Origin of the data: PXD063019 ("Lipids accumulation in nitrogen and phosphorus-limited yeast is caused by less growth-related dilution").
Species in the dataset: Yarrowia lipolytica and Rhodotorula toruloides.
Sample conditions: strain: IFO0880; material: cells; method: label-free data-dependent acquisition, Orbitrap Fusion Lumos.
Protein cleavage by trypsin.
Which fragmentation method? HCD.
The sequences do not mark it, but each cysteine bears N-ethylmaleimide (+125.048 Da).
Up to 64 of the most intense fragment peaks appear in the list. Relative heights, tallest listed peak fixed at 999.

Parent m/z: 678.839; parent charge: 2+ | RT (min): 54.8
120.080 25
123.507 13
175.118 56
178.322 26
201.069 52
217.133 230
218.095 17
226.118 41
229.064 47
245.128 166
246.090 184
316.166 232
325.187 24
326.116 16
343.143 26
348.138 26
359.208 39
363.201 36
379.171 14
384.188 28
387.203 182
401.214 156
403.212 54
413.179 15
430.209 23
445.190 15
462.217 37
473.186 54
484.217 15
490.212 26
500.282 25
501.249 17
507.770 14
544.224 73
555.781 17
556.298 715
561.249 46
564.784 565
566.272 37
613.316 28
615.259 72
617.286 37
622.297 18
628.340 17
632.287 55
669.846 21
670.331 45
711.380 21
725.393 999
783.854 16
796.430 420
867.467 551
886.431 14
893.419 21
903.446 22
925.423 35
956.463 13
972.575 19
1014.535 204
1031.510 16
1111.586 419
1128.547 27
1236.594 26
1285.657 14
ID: MNPFAAPQVPER, 0.99
Modifications: none
Formula: C60H93N17O17S
Matched intensity: 81%
Bonds covered: 10 of 11
Protein: FGENESH: predicted gene_12.182 protein (FGENESH: predicted gene_12.182, A0A0K3CSJ5)
Position in protein: 256-267
Species: Rhodotorula toruloides
Peak assignments: [(175.118, "y1"), (401.214, "y3"), (500.282, "y4"), (628.340, "y5"), (725.393, "y6"), (363.201, "y6++"), (796.430, "y7"), (867.467, "y8"), (1014.535, "y9"), (507.770, "y9++"), (1111.586, "y10"), (556.298, "y10++"), (613.316, "y11++"), (246.090, "b2"), (343.143, "b3"), (490.212, "b4"), (561.249, "b5"), (632.287, "b6"), (956.463, "b9"), (384.188, "y3-NH3"), (229.064, "b2-NH3"), (326.116, "b3-NH3"), (473.186, "b4-NH3"), (544.224, "b5-NH3"), (615.259, "b6-NH3"), (218.095, "a2"), (462.217, "a4"), (670.331, "precursor-NH3++"), (217.133, "internal PF-CO"), (226.118, "internal PQ"), (245.128, "internal PF"), (316.166, "internal PFA"), (325.187, "internal PQV"), (387.203, "internal PFAA"), (430.209, "internal NPFA"), (120.080, "imm(F)")]